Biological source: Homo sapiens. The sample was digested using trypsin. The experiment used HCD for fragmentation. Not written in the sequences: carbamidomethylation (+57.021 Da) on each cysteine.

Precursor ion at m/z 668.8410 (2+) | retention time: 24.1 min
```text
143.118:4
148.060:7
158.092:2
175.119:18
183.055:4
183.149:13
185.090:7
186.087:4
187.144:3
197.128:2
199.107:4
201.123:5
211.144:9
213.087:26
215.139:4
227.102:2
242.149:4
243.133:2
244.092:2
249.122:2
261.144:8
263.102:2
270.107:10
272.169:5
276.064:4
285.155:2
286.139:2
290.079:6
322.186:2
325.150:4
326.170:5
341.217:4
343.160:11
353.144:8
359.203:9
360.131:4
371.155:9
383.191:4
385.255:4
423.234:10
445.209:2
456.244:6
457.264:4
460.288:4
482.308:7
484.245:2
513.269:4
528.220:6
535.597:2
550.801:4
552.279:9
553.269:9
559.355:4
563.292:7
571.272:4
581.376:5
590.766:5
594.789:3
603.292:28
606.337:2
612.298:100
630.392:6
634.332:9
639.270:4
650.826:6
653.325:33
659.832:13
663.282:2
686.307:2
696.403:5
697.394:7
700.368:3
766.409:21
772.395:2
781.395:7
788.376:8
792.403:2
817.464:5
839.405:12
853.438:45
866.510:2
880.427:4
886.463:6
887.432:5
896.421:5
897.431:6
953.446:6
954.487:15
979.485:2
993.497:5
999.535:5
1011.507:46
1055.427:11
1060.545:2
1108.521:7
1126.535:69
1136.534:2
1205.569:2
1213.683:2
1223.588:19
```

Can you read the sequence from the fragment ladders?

Given a precursor m/z of 668.8410 and a charge of 2+, the neutral mass equals 1335.667 Da.

y series, C-terminal residue first, counted from water plus a proton (19.018):
y1 175.119: +156.101 = R
y2 322.186: +147.067 = F
y3 423.234: +101.048 = T
y4 552.279: +129.045 = a gap consistent with E
y5 653.325: +101.046 = T
y6 766.409: +113.084 = L/I
y7 853.438: +87.029 = S
y8 954.487: +101.049 = T
y9 1011.507: +57.020 = G
y10 1126.535: +115.028 = D
y11 1223.588: +97.053 = P
From the final y ion to the full peptide (MH+): 113.09 = L/I

b series, N-terminal residue first, counted from a proton (1.007):
b2 211.144: +210.137 = possibly L/I + P
b3 326.170: +115.026 = D
b4 383.191: +57.021 = G
b5 484.245: +101.054 = T
b6 571.272: +87.027 = S

Reading, N- to C-terminus: LPDGTSLT(129.045 Da)TFR (unresolved stretches are given as masses). Each L may be isoleucine.

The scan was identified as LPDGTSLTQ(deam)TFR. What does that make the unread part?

129.045: Q(deam), 129.043 by calculation
Calculated mass 1335.667 Da; observed 1335.667 Da.

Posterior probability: 0.99
Ion assignments: 158.092 = y1-NH3, 175.119 = y1, 183.149 = a2, 185.090 = internal PD-CO, 187.144 = internal LT-CO, 197.128 = internal LT-H2O, 201.123 = internal SL, 211.144 = b2, 213.087 = internal PD, 215.139 = internal LT, 249.122 = internal TF, 270.107 = internal PDG, 322.186 = y2, 326.170 = b3, 371.155 = internal PDGT, 383.191 = b4, 423.234 = y3, 456.244 = a5, 484.245 = b5, 552.279 = y4, 571.272 = b6, 603.292 = y11-H2O^2+, 612.298 = y11^2+, 653.325 = y5, 659.832 = prec-H2O^2+, 766.409 = y6, 853.438 = y7, 954.487 = y8, 993.497 = y9-H2O, 1011.507 = y9, 1108.521 = y10-H2O, 1126.535 = y10, 1205.569 = y11-H2O, 1223.588 = y11